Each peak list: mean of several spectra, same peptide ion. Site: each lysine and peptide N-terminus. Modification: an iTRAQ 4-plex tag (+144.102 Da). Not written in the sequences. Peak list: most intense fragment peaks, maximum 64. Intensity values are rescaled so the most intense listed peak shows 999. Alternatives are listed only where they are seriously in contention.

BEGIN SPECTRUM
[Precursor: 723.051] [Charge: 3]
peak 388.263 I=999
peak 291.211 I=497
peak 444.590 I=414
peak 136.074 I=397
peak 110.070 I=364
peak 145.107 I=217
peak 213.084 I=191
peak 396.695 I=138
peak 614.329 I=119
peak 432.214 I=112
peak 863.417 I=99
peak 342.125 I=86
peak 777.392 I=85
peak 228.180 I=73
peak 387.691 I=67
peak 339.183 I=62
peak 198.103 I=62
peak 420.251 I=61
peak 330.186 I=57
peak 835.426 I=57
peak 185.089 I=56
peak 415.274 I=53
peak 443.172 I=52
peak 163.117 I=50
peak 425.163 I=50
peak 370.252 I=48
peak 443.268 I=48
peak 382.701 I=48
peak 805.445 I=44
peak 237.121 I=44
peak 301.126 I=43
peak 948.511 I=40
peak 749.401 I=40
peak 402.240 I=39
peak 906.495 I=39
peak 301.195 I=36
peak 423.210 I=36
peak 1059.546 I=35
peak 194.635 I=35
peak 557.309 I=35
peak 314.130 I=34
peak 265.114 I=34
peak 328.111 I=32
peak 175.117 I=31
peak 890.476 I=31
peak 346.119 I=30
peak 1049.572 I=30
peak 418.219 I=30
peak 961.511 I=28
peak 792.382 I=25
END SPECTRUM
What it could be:
* ANLNGYLAYHTGQSLEK (secure)
PTMs: only the fixed ones
Chemical formula: C91[13C]6H151N25[15N]2O29
Explained intensity: 40%
Source protein: ATP-dependent Clp protease proteolytic subunit 5, chloroplastic (CLPP5, Q9S834)
Location: 243-259
Peak identities: {"110.07": "imm H", "136.07": "imm Y", "145.11": "tag ion", "291.21": "y1", "330.19": "b2", "402.24": "y2-H2O", "415.27": "a3", "420.25": "y2", "443.27": "b3", "557.31": "b4", "614.33": "b5", "749.40": "a6", "777.39": "b6", "805.45": "y6", "890.48": "b7", "906.50": "y7", "961.51": "b8"}

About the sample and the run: The sample derives from Arabidopsis thaliana. Fragmented using HCD.